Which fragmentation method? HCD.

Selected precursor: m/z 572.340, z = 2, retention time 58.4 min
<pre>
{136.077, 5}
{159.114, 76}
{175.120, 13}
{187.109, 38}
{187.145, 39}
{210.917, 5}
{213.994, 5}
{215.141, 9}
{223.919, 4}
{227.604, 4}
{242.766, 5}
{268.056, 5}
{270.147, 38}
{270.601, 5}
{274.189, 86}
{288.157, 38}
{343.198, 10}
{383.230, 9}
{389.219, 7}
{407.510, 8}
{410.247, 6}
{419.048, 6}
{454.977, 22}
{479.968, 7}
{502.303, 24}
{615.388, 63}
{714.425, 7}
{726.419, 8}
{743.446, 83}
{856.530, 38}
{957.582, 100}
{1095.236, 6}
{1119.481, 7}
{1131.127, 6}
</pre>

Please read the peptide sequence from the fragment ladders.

Precursor neutral mass is 1142.665 Da (m/z 572.340, charge state 2+).

Beginning at water plus a proton (19.018), read the y ions from the C-terminus:
y1 175.120: +156.102 = R
y2 274.189: +99.069 = V
y3 389.219: +115.030 = D
y4 502.303: +113.084 = L/I
y5 615.388: +113.085 = L/I
y6 743.446: +128.058 = Q
y7 856.530: +113.084 = L/I
y8 957.582: +101.052 = T
Interval from the last y ion to the full peptide (MH+): 186.09 = a gap that could be W, or S + V

b ladder (N-terminus first), start = proton (1.007):
b2 187.109: +186.102 = a gap that could be S + V
b3 288.157: +101.048 = T

That gives (186.102 Da)TLQLLDVR; these steps do not settle the rest. Any L could be I.

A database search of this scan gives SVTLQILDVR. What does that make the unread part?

- SV: calculated 186.100, observed 186.102
Calculated mass 1142.666 Da; observed 1142.665 Da.

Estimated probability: 0.90
Annotated peaks: a2 159.114, y1 175.120, b2 187.109, int. TL-CO 187.145, int. TL 215.141, b3-H2O 270.147, y2 274.189, b3 288.157, int. TLQ 343.198, b4-H2O 383.230, y3 389.219, y4 502.303, y5 615.388, y6-NH3 726.419, y6 743.446, y7 856.530, y8 957.582